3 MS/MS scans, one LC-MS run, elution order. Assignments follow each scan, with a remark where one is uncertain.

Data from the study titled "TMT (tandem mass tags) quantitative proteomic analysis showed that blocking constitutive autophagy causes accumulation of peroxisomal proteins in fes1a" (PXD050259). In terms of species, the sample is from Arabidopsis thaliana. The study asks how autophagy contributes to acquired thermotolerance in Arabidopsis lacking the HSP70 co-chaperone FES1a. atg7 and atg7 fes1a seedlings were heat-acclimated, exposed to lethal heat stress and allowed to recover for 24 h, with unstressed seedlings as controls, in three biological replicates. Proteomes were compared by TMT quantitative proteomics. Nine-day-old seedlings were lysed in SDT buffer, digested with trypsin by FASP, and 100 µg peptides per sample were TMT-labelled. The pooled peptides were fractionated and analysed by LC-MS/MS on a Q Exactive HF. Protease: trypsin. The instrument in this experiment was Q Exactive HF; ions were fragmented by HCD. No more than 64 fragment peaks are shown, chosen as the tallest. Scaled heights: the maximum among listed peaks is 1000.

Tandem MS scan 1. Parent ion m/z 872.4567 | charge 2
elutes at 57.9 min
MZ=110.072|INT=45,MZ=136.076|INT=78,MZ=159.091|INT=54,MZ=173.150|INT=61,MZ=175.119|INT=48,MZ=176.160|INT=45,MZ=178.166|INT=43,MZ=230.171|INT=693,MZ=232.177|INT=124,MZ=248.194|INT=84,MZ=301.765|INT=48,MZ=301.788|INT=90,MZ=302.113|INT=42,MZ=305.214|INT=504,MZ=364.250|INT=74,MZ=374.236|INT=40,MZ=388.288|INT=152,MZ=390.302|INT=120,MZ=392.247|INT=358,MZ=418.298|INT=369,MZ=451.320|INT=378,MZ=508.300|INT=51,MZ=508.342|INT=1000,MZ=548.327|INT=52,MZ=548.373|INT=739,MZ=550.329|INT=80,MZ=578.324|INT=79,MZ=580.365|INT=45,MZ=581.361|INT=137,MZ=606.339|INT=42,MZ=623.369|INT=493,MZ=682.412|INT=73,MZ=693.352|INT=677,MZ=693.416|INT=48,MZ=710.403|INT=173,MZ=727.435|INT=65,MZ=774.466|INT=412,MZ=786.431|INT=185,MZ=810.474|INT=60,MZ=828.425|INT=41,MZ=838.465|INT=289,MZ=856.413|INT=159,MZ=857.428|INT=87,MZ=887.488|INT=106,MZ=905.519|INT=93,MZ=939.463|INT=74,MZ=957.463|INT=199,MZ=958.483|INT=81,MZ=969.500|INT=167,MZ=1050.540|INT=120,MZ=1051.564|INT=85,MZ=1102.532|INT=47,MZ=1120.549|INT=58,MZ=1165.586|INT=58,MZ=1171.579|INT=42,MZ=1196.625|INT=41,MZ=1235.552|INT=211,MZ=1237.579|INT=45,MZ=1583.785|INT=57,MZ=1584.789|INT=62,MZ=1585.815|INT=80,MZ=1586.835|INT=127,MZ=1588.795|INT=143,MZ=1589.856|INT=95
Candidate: (tmtpro)-SWDYTYDGK(tmtpro) with an M+1 precursor
Estimated confidence: 90%
Formula: C68[13C]14H117N13[15N]4O24; Organism: Arabidopsis thaliana
Peak annotations:
MZ=110.072|INT=45 <?>,MZ=136.076|INT=78 <immonium Y>,MZ=159.091|INT=54 <immonium W>,MZ=173.150|INT=61 <?>,MZ=175.119|INT=48 <?>,MZ=176.160|INT=45 <?>,MZ=178.166|INT=43 <?>,MZ=230.171|INT=693 <?>,MZ=232.177|INT=124 <?>,MZ=248.194|INT=84 <?>,MZ=301.765|INT=48 <?>,MZ=301.788|INT=90 <?>,MZ=302.113|INT=42 <int. WD>,MZ=305.214|INT=504 <intact tag>,MZ=364.250|INT=74 <a1>,MZ=374.236|INT=40 <?>,MZ=388.288|INT=152 <?>,MZ=390.302|INT=120 <?>,MZ=392.247|INT=358 <b1>,MZ=418.298|INT=369 <?>,MZ=451.320|INT=378 <y1>,MZ=508.300|INT=51 <?>,MZ=508.342|INT=1000 <y2>,MZ=548.327|INT=52 <?>,MZ=548.373|INT=739 <?>,MZ=550.329|INT=80 <a2>,MZ=578.324|INT=79 <b2>,MZ=580.365|INT=45 <?>,MZ=581.361|INT=137 <?>,MZ=606.339|INT=42 <y3-NH3>,MZ=623.369|INT=493 <y3>,MZ=682.412|INT=73 <?>,MZ=693.352|INT=677 <b3>,MZ=693.416|INT=48 <?>,MZ=710.403|INT=173 <?>,MZ=727.435|INT=65 <?>,MZ=774.466|INT=412 <?>,MZ=786.431|INT=185 <y4>,MZ=810.474|INT=60 <?>,MZ=828.425|INT=41 <a4>,MZ=838.465|INT=289 <?>,MZ=856.413|INT=159 <b4>,MZ=857.428|INT=87 <?>,MZ=887.488|INT=106 <?>,MZ=905.519|INT=93 <?>,MZ=939.463|INT=74 <?>,MZ=957.463|INT=199 <b5>,MZ=958.483|INT=81 <?>,MZ=969.500|INT=167 <?>,MZ=1050.540|INT=120 <y6>,MZ=1051.564|INT=85 <?>,MZ=1102.532|INT=47 <?>,MZ=1120.549|INT=58 <?>,MZ=1165.586|INT=58 <?>,MZ=1171.579|INT=42 <?>,MZ=1196.625|INT=41 <?>,MZ=1235.552|INT=211 <b7>,MZ=1237.579|INT=45 <?>,MZ=1583.785|INT=57 <?>,MZ=1584.789|INT=62 <?>,MZ=1585.815|INT=80 <?>,MZ=1586.835|INT=127 <?>,MZ=1588.795|INT=143 <?>,MZ=1589.856|INT=95 <?>

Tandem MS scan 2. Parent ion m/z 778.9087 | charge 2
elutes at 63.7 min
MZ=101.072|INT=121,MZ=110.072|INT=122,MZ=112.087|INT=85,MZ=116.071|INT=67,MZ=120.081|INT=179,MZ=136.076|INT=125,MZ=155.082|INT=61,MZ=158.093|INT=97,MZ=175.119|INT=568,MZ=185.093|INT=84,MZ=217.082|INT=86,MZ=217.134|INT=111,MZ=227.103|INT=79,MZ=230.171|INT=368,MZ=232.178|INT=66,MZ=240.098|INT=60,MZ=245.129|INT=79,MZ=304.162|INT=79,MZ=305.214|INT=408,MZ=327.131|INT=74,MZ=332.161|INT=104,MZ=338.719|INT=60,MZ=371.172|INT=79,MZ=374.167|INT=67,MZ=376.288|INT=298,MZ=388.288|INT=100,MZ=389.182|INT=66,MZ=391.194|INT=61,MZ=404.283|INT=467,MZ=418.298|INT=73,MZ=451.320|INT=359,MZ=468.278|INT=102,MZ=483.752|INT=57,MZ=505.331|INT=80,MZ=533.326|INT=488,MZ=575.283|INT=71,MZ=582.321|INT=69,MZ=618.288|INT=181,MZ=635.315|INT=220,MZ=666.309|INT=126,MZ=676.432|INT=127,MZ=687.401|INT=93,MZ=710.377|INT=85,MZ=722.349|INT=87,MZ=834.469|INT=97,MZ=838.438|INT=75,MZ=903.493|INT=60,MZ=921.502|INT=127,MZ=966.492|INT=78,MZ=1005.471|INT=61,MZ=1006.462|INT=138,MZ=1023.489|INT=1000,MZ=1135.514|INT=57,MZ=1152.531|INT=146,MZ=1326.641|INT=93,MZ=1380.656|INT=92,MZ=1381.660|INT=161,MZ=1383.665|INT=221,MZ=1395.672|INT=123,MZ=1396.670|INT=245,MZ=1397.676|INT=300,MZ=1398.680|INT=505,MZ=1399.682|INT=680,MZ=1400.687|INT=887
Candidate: (tmtpro)-VEPGFSPFSER with an M+1 precursor
Estimated confidence: 99%
Formula: C65[13C]7H107N15[15N]2O21
Peak annotations:
MZ=101.072|INT=121 <?>,MZ=110.072|INT=122 <?>,MZ=112.087|INT=85 <immonium R-NH3>,MZ=116.071|INT=67 <?>,MZ=120.081|INT=179 <immonium F>,MZ=136.076|INT=125 <?>,MZ=155.082|INT=61 <int. PG>,MZ=158.093|INT=97 <y1-NH3>,MZ=175.119|INT=568 <y1>,MZ=185.093|INT=84 <int. SP>,MZ=217.082|INT=86 <int. SE>,MZ=217.134|INT=111 <int. PF-CO>,MZ=227.103|INT=79 <int. EP>,MZ=230.171|INT=368 <?>,MZ=232.178|INT=66 <?>,MZ=240.098|INT=60 <?>,MZ=245.129|INT=79 <int. PF>,MZ=304.162|INT=79 <y2>,MZ=305.214|INT=408 <intact tag>,MZ=327.131|INT=74 <?>,MZ=332.161|INT=104 <int. FSP>,MZ=338.719|INT=60 <?>,MZ=371.172|INT=79 <?>,MZ=374.167|INT=67 <y3-NH3>,MZ=376.288|INT=298 <a1>,MZ=388.288|INT=100 <?>,MZ=389.182|INT=66 <int. PGFS>,MZ=391.194|INT=61 <y3>,MZ=404.283|INT=467 <b1>,MZ=418.298|INT=73 <?>,MZ=451.320|INT=359 <?>,MZ=468.278|INT=102 <?>,MZ=483.752|INT=57 <?>,MZ=505.331|INT=80 <a2>,MZ=533.326|INT=488 <b2>,MZ=575.283|INT=71 <?>,MZ=582.321|INT=69 <?>,MZ=618.288|INT=181 <y5-NH3>,MZ=635.315|INT=220 <y5>,MZ=666.309|INT=126 <?>,MZ=676.432|INT=127 <?>,MZ=687.401|INT=93 <b4>,MZ=710.377|INT=85 <?>,MZ=722.349|INT=87 <y6>,MZ=834.469|INT=97 <b5>,MZ=838.438|INT=75 <?>,MZ=903.493|INT=60 <b6-H2O>,MZ=921.502|INT=127 <b6>,MZ=966.492|INT=78 <?>,MZ=1005.471|INT=61 <y9-H2O>,MZ=1006.462|INT=138 <y9-NH3>,MZ=1023.489|INT=1000 <y9>,MZ=1135.514|INT=57 <y10-NH3>,MZ=1152.531|INT=146 <y10>,MZ=1326.641|INT=93 <?>,MZ=1380.656|INT=92 <?>,MZ=1381.660|INT=161 <?>,MZ=1383.665|INT=221 <?>,MZ=1395.672|INT=123 <?>,MZ=1396.670|INT=245 <?>,MZ=1397.676|INT=300 <?>,MZ=1398.680|INT=505 <?>,MZ=1399.682|INT=680 <?>,MZ=1400.687|INT=887 <?>

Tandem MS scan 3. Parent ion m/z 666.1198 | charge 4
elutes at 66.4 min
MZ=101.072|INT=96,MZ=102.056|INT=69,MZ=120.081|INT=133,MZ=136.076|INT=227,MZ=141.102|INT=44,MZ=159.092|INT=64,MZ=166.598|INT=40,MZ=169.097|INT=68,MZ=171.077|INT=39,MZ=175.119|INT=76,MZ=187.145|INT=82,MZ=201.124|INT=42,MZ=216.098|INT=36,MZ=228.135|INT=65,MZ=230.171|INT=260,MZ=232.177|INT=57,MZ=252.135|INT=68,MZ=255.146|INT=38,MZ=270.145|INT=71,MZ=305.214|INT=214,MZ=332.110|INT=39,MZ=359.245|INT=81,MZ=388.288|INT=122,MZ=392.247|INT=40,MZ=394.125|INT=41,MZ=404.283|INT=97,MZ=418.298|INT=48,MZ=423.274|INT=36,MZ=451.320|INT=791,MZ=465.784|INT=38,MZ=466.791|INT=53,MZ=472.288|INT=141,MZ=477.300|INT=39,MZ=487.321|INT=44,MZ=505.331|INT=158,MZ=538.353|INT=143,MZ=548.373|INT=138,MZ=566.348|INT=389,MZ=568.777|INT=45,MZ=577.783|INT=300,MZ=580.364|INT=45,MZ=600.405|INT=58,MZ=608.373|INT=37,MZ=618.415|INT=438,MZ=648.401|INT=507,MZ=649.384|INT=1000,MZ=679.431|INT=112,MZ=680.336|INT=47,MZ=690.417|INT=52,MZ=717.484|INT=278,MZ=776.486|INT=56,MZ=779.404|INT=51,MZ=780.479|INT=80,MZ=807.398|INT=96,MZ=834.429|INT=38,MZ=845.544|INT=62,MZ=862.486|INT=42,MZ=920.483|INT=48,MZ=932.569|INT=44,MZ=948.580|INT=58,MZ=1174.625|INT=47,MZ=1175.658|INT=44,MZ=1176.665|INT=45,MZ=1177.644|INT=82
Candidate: (tmtpro)-VTIVQSSTVYNDTPATIDK(tmtpro) with an M+1 precursor
Estimated confidence: 50%
Next best: (tmtpro)-VTIVQSSTVYN(deam)DTPATIDK(tmtpro) [45%]
Peak annotations (best match):
MZ=101.072|INT=96 <immonium Q>,MZ=102.056|INT=69 <?>,MZ=120.081|INT=133 <?>,MZ=136.076|INT=227 <immonium Y>,MZ=141.102|INT=44 <?>,MZ=159.092|INT=64 <?>,MZ=166.598|INT=40 <?>,MZ=169.097|INT=68 <?>,MZ=171.077|INT=39 <?>,MZ=175.119|INT=76 <?>,MZ=187.145|INT=82 <?>,MZ=201.124|INT=42 <?>,MZ=216.098|INT=36 <?>,MZ=228.135|INT=65 <?>,MZ=230.171|INT=260 <?>,MZ=232.177|INT=57 <?>,MZ=252.135|INT=68 <int. TPA-H2O>,MZ=255.146|INT=38 <?>,MZ=270.145|INT=71 <int. TPA>,MZ=305.214|INT=214 <intact tag>,MZ=332.110|INT=39 <?>,MZ=359.245|INT=81 <?>,MZ=388.288|INT=122 <?>,MZ=392.247|INT=40 <?>,MZ=394.125|INT=41 <?>,MZ=404.283|INT=97 <b1>,MZ=418.298|INT=48 <?>,MZ=423.274|INT=36 <?>,MZ=451.320|INT=791 <y1>,MZ=465.784|INT=38 <y6-H2O++>,MZ=466.791|INT=53 <?>,MZ=472.288|INT=141 <?>,MZ=477.300|INT=39 <?>,MZ=487.321|INT=44 <b2-H2O>,MZ=505.331|INT=158 <b2>,MZ=538.353|INT=143 <?>,MZ=548.373|INT=138 <?>,MZ=566.348|INT=389 <y2>,MZ=568.777|INT=45 <?>,MZ=577.783|INT=300 <?>,MZ=580.364|INT=45 <?>,MZ=600.405|INT=58 <b3-H2O>,MZ=608.373|INT=37 <?>,MZ=618.415|INT=438 <b3>,MZ=648.401|INT=507 <?>,MZ=649.384|INT=1000 <?>,MZ=679.431|INT=112 <y3>,MZ=680.336|INT=47 <?>,MZ=690.417|INT=52 <?>,MZ=717.484|INT=278 <b4>,MZ=776.486|INT=56 <?>,MZ=779.404|INT=51 <?>,MZ=780.479|INT=80 <y4>,MZ=807.398|INT=96 <?>,MZ=834.429|INT=38 <?>,MZ=845.544|INT=62 <b5>,MZ=862.486|INT=42 <?>,MZ=920.483|INT=48 <?>,MZ=932.569|INT=44 <b6>,MZ=948.580|INT=58 <?>,MZ=1174.625|INT=47 <?>,MZ=1175.658|INT=44 <?>,MZ=1176.665|INT=45 <?>,MZ=1177.644|INT=82 <?>